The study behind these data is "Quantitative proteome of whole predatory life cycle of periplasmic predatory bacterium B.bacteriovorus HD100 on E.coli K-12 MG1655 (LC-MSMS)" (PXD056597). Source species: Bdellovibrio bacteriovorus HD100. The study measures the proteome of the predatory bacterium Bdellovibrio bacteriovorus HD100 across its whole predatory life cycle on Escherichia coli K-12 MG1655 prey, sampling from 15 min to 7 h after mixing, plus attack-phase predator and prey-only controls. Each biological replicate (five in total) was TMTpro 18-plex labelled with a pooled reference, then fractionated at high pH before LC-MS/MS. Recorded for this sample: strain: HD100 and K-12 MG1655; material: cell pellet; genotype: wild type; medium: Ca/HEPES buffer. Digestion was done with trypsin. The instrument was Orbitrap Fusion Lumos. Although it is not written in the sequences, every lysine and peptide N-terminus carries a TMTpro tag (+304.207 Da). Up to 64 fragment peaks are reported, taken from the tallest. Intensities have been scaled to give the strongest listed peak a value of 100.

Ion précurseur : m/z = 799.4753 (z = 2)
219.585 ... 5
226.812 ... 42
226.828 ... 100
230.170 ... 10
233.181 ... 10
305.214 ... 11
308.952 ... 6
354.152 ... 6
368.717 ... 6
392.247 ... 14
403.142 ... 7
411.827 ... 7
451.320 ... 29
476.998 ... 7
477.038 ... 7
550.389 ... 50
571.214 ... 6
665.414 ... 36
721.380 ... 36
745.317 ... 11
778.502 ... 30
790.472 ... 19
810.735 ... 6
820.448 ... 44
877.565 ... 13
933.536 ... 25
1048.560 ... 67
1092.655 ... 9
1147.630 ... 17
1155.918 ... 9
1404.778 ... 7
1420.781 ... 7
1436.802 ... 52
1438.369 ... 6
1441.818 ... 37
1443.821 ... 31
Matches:
1. SNSQVIDVK (prob. 99%)
Chemical formula: C57[13C]14H122N14[15N]4O22 | Calculated monoisotopic mass: 1596.9332 Da | Mass error: +1.8 ppm | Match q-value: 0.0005 | Source protein: Molybdopterin oxidoreductase, iron-sulfur binding subunit (hmoA, Q6MML9) | Position in protein: 164-172 | Order not fixed by the main ion series: S3-Q4
Explained peaks: 305.214 whole tag; 392.247 b1; 451.320 y1; 550.389 y2; 665.414 y3; 721.380 b4; 778.502 y4; 790.472 p-H2O²⁺; 820.448 b5; 877.565 y5; 933.536 b6; 1048.560 b7; 1092.655 y7; 1147.630 b8